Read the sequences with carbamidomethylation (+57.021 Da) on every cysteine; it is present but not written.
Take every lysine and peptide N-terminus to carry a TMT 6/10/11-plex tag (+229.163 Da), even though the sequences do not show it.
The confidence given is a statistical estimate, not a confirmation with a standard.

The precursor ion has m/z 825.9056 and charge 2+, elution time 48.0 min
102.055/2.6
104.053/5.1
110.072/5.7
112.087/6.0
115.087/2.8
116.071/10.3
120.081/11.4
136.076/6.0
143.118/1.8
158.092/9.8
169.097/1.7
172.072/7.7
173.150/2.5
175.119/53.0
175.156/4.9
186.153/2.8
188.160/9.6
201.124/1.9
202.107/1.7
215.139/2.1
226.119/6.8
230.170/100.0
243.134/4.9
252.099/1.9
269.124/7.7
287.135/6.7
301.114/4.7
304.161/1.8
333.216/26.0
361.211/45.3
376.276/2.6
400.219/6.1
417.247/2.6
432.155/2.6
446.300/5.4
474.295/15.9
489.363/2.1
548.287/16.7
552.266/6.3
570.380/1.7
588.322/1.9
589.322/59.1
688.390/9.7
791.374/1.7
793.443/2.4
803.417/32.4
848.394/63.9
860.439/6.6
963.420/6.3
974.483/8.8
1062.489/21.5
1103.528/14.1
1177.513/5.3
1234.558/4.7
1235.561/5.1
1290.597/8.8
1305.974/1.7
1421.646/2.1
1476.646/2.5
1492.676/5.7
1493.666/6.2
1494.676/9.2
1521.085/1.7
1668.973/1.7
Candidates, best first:
1) MLDVDGNEMIER: 99%
Calculated monoisotopic mass: 1649.7956 Da
Intensity explained: 82%
Bonds covered: 11 of 11
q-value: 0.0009
Protein's organism: Mus musculus
Residues whose order the peaks leave open: none
Annotation: imm(E) = 102.055 | imm(M) = 104.053 | imm(R-NH3) = 112.087 | y1-NH3 = 158.092 | int. GN = 172.072 | y1 = 175.119 | int. IE-CO = 215.139 | intact tag = 230.170 | int. IE = 243.134 | y2-NH3 = 287.135 | int. GNE = 301.114 | y2 = 304.161 | a1 = 333.216 | b1 = 361.211 | y3-NH3 = 400.219 | y3 = 417.247 | int. GNEM = 432.155 | a2 = 446.300 | b2 = 474.295 | y4 = 548.287 | b3 = 589.322 | b4 = 688.390 | y6 = 791.374 | b5 = 803.417 | y7 = 848.394 | b6 = 860.439 | y8 = 963.420 | b7 = 974.483 | y9 = 1062.489 | b8 = 1103.528 | y10 = 1177.513 | b9 = 1234.558 | b9+i = 1235.561 | y11 = 1290.597

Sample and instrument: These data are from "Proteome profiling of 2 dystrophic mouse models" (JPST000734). The sample is from Mus musculus. Muscle cryosections lysed in SDS, filter-aided digestion with trypsin, TMT10plex labelling, IPG-IEF pH 3.7-4.9 peptide fractionation; nanoLC C18 with DMSO/formic acid gradient, Q Exactive data-dependent top-5 HCD. Sample details: strain: C57BL/6 background; material: tibialis anterior muscle; health: mixed: healthy and Duchenne muscular dystrophy models; multiplexed genotypes: wild type, mdx, mdx52 (3 mice each); fraction: IEF fraction 08. Proteolytic enzyme: trypsin. For these measurements the instrument was Q Exactive and fragmentation was done by HCD.